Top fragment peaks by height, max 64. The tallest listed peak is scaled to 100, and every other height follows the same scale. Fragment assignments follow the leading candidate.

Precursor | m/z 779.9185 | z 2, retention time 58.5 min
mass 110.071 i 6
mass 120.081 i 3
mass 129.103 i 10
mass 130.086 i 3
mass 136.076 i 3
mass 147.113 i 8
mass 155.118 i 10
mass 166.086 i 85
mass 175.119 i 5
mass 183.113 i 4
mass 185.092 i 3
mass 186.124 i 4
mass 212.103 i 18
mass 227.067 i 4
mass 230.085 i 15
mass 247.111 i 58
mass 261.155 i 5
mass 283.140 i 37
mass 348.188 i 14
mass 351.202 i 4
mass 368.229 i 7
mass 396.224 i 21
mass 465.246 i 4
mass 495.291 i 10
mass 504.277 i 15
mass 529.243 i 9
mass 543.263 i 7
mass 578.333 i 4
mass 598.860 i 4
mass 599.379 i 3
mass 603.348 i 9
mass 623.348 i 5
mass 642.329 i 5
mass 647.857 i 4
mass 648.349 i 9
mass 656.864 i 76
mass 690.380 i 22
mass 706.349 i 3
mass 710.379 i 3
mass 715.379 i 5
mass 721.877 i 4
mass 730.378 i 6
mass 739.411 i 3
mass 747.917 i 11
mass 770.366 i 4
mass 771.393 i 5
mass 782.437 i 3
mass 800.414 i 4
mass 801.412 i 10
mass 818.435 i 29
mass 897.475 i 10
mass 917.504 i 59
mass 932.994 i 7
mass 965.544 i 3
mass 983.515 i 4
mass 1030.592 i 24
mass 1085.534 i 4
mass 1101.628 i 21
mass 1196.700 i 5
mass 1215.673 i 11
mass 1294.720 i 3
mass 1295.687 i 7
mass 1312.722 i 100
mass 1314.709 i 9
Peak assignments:
  1312.722 y14
  656.864 y14 2+
  917.504 y10
  247.111 b2
  283.140 internal-PNA
  818.435 y9
  1030.592 y11
  690.380 y8
  396.224 internal-PNAI
  1101.628 y12
  212.103 internal-PN
  504.277 y6
  348.188 y4
  1215.673 y13
  747.917 parent-CH4SO 2+
  801.412 y9-NH3
  129.103 y1-H2O
  495.291 internal-PNAIV
  603.348 y7
  529.243 b5
  648.349 y14-NH3 2+
  147.113 y1
  1295.687 y14-NH3
  730.378 y15 2+
  261.155 y3
  623.348 internal-PNAIVQ
  642.329 b6
  721.877 y15-NH3 2+
  465.246 b5-CH4SO
  183.113 b2-CH4SO
  578.333 b6-CH4SO
  647.857 y14-H2O 2+
  186.124 y2-H2O
  130.086 y1-NH3
  1294.720 y14-H2O
Best hit: VM[+15.9949]PNAIVQSVGVSGGK
How sure: near certain, 99%
Other candidates: n/a
Modifications: oxidation on M2
Elemental formula: C66H115N19O22S
Precursor mass error: +2.5 ppm
Explained intensity: 73%
Species: Rattus norvegicus

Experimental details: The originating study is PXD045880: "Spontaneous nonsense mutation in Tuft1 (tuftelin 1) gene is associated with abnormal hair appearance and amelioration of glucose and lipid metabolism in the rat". The sample comes from Rattus norvegicus. Experimental condition: strain: BXH6 recombinant inbred; material: liver; genotype: wild type. Digestion enzyme: trypsin. The measurements used Orbitrap Exploris 480 as the mass spectrometer and HCD for fragmentation.